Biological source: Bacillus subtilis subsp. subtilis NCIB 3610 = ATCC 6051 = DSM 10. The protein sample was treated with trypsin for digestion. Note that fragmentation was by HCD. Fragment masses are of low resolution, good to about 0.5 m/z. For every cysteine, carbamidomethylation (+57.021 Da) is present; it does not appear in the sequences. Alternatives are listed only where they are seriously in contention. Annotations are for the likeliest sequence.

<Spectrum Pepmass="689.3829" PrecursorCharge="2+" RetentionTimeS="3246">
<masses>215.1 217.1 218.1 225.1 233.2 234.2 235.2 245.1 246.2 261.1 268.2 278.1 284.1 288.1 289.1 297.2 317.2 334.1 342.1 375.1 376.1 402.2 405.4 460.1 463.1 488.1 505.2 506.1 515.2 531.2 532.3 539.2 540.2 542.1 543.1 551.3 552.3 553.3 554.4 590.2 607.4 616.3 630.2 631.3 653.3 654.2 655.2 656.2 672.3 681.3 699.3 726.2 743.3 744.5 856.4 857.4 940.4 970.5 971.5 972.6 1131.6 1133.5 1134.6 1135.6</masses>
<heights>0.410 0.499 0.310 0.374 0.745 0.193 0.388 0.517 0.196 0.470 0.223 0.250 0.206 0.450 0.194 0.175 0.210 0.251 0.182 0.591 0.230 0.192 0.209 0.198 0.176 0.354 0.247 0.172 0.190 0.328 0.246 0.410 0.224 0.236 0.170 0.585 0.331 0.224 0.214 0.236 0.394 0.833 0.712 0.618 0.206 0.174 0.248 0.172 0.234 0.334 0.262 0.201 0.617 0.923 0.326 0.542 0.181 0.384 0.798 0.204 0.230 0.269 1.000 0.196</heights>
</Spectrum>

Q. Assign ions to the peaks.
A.
- 217.1: a2
- 245.1: b2
- 288.1: y2
- 505.2: b4-NH3
- 531.2: y4
- 630.2: y5
- 743.3: y6
- 856.4: y7
- 970.5: y8
- 1133.5: y9

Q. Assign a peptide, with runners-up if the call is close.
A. FPYNLLVNELR
Match confidence: almost certain

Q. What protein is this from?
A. Plipastatin synthase subunit A (ppsA, P39845), residues 325 to 335.